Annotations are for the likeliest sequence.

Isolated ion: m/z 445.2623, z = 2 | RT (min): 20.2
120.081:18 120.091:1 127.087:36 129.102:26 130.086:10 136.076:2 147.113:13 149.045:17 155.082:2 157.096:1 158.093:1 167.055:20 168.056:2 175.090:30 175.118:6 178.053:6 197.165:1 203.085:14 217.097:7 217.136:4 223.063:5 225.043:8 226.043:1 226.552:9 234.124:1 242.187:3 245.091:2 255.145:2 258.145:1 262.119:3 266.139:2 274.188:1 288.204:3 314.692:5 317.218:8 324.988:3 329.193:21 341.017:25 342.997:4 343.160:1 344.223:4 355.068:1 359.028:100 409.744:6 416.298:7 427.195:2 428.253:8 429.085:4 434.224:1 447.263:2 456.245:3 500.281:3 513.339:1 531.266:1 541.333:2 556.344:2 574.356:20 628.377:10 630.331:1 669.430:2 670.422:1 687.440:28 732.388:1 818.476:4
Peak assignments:
y1	147.11
y3	317.22
y5	574.36
y6	687.44
y6^2+	344.22
y7	818.48
y7^2+	409.74
b2	203.09
b6	630.33
y1-H2O	129.10
y1-NH3	130.09
y2-H2O	242.19
y4-H2O	428.25
y5-H2O	556.34
y6-H2O	669.43
a2	175.09
Peptide: AMIKEGLK
Match probability: 99%
Alternative assignments: none close
PTMs: none | Calculated monoisotopic mass: 888.5103 Da | Intensity explained: 33% | Species: Fervidobacterium changbaicum | Neutral mass: 888.510 Da | Residues whose order the peaks leave open: K4-E5

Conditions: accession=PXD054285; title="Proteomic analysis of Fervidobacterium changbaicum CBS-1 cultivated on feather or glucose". Origin (species): Fervidobacterium changbaicum. Sample conditions: strain: CBS-1; genome: CP026721. Digest: trypsin. Instrument for these spectra: Orbitrap Exploris 480.